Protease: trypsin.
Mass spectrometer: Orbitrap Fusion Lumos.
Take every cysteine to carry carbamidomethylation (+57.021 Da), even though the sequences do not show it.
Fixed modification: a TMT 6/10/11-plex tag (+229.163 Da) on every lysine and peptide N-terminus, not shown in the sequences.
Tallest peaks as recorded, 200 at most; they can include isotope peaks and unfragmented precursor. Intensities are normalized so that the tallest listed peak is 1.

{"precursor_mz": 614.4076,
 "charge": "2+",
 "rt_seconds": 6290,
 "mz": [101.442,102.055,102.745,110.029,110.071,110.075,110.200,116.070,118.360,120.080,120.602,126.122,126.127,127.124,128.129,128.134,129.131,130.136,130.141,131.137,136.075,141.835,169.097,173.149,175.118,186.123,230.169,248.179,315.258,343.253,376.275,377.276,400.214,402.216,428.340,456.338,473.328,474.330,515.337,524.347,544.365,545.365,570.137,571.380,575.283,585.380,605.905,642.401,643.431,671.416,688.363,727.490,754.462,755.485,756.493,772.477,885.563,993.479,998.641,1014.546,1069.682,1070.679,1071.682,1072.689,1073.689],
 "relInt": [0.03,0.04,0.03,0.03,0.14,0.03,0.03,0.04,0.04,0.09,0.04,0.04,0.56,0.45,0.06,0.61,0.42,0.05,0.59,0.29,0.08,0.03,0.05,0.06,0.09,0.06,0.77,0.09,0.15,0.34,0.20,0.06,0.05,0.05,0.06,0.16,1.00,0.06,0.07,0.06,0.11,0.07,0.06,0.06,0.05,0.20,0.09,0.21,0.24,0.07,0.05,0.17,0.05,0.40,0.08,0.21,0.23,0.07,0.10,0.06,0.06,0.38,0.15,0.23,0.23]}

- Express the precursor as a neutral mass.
  Subtract 1.00728 from the m/z and multiply the result by 2: 1226.801 Da.

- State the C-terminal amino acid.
  Lysine, K.

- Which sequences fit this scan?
  LIEGLPK
Estimated probability: 98%
Alternative assignments: n/a

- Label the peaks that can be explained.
  102.055 -> E immonium | 126.122 -> tag reporter | 126.127 -> tag reporter | 127.124 -> tag reporter | 128.129 -> tag reporter | 128.134 -> tag reporter | 129.131 -> tag reporter | 130.136 -> tag reporter | 130.141 -> tag reporter | 131.137 -> tag reporter | 230.169 -> tag ion | 315.258 -> a1 | 343.253 -> b1 | 376.275 -> y1 | 377.276 -> y1 M+1 | 428.340 -> a2 | 456.338 -> b2 | 473.328 -> y2 | 474.330 -> y2 M+1 | 585.380 -> b3 | 642.401 -> b4 | 643.431 -> y4 | 727.490 -> a5 | 754.462 -> y5-18 | 755.485 -> b5 | 756.493 -> b5 M+1 | 772.477 -> y5 | 885.563 -> y6